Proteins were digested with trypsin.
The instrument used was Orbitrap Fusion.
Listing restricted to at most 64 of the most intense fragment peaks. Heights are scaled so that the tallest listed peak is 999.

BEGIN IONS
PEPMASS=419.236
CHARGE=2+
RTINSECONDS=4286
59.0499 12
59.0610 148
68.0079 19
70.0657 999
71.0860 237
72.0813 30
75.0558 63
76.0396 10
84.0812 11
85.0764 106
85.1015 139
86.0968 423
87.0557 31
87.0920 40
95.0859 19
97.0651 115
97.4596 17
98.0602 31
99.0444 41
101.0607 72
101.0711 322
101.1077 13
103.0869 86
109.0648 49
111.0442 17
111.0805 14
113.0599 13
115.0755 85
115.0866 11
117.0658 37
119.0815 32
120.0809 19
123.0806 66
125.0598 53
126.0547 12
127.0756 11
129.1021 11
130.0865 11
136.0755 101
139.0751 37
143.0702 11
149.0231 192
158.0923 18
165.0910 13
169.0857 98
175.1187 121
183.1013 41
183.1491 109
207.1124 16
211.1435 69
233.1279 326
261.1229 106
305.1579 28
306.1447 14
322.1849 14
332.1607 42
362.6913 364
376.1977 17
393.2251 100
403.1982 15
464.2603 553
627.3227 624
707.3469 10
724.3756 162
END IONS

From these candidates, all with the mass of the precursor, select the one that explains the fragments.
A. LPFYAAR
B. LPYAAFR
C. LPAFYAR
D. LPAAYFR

Option B, LPYAAFR.

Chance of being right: 99%
Peak identities:
Imm-P	70.0657
Imm-L/I	86.0968
Imm-F	120.0809
Imm-Y	136.0755
y1-NH3	158.0923
y1	175.1187
a2	183.1491
b2	211.1435
int PY-CO	233.1279
int PY	261.1229
y2-NH3	305.1579
int YAA	306.1447
y2	322.1849
int PYA	332.1607
y6++	362.6913
y3-NH3	376.1977
y3	393.2251
int PYAA	403.1982
y4	464.2603
y5	627.3227
y6-NH3	707.3469
y6	724.3756